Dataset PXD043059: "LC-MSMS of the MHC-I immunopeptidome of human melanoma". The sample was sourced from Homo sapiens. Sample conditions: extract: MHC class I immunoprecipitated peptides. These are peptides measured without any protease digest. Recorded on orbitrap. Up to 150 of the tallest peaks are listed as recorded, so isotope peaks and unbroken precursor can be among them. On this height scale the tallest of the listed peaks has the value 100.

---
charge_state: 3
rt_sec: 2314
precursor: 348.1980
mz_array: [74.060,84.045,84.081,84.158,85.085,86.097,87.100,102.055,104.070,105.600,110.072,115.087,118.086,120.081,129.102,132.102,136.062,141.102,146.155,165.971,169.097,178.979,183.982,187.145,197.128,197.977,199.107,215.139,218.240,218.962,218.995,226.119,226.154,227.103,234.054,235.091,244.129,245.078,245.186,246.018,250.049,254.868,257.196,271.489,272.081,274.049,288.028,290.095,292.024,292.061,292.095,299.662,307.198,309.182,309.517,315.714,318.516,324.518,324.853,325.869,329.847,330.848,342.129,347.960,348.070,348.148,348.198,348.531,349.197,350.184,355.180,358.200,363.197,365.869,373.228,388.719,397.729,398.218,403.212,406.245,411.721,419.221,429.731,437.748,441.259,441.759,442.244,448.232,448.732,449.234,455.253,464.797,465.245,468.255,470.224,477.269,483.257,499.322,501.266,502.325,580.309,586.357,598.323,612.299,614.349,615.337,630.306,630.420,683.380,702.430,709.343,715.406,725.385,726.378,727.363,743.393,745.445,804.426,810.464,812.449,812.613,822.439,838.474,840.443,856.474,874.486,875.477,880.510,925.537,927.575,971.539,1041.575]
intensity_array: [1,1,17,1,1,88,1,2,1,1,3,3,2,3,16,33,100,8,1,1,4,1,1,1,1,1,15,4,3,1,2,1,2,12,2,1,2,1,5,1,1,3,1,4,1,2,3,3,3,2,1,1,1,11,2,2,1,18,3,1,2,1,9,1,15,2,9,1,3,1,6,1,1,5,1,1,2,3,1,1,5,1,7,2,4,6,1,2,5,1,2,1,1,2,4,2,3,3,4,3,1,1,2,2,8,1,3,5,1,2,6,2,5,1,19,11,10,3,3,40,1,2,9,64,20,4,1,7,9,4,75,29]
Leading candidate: APEDKKEIL
P(correct): 0.99
PTMs: none | Elemental formula: C46H79N11O16 | Monoisotopic mass: 1041.5706 Da | Precursor error: +1.5 ppm | Bond coverage: 7 of 8 | From protein: ATP-citrate synthase (ACLY, P53396) | Location: 173-181 | Neutral mass: 1041.572 Da | Order not fixed by the main ion series: K6-E7
Matched peaks: {"84.045": "immonium E-H2O", "84.081": "immonium K-NH3", "85.085": "immonium K-NH3 M+1", "86.097": "immonium L/I", "87.100": "immonium L/I M+1", "102.055": "immonium E", "132.102": "y1", "141.102": "a2", "169.097": "b2", "245.186": "y2", "307.198": "y5-NH3++", "315.714": "y5++", "324.518": "y8+++", "324.853": "y8+++ M+1", "342.129": "internal PED", "348.198": "prec+++", "348.531": "prec+++ M+1", "373.228": "y6++", "437.748": "y7++", "470.224": "internal PEDK", "477.269": "y8-H2O++", "499.322": "internal KKEI", "501.266": "internal EDKK", "502.325": "y4", "598.323": "internal PEDKK", "630.420": "y5", "727.363": "internal PEDKKE", "745.445": "y6", "856.474": "y7-H2O", "874.486": "y7", "971.539": "y8"}